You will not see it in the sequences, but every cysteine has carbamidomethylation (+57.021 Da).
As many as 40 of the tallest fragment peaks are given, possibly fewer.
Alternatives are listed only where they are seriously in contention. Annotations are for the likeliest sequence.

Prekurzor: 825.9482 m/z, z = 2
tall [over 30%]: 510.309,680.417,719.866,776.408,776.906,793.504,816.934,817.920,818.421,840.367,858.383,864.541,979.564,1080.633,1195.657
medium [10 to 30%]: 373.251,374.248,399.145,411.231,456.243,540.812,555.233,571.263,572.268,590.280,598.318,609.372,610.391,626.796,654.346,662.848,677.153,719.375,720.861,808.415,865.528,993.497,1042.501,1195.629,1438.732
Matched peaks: 373.251 [y3 +VVR], 510.309 [y4 +H], 609.372 [y5 +V], 680.417 [y6 +A], 793.504 [y7 +I], 864.541 [y8 +A], 979.564 [y9 +D], 1080.633 [y10 +T], 540.812 [y10++], 1195.629 [y11 +D], 598.318 [y11++], 1438.732 [y13 +DQ], 719.866 [y13++], 776.408 [y14++ +L], 456.243 [b4], 571.263 [b5 +D], 858.383 [b8 +TDA], 1042.501 [b10 +IA], 840.367 [b8-H2O], 816.934 [precursor-H2O++], 776.906 [y14++ isotope]
Interpretation: VLDQDTDAIAVHVVR
Confidence in the match: 0.99
Alternative assignments: n/a
Molecular formula: C71H119N21O24; Theoretical neutral mass: 1649.8737 Da; Matched intensity: 69%; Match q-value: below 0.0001; Source protein: Neurobeachin-like protein 2 (NBEAL2, Q6ZNJ1); Location: 372-386; Taxon: Homo sapiens; Observed mass: 1649.882 Da; Order not fixed by the main ion series: D3-Q4, V13-R15

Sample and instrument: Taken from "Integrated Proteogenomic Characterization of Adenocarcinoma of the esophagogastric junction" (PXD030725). The sample analysed here came from Homo sapiens. Sample conditions: material: esophagogastric junction tissue. Cleaved with trypsin. For these measurements the instrument was autoflex.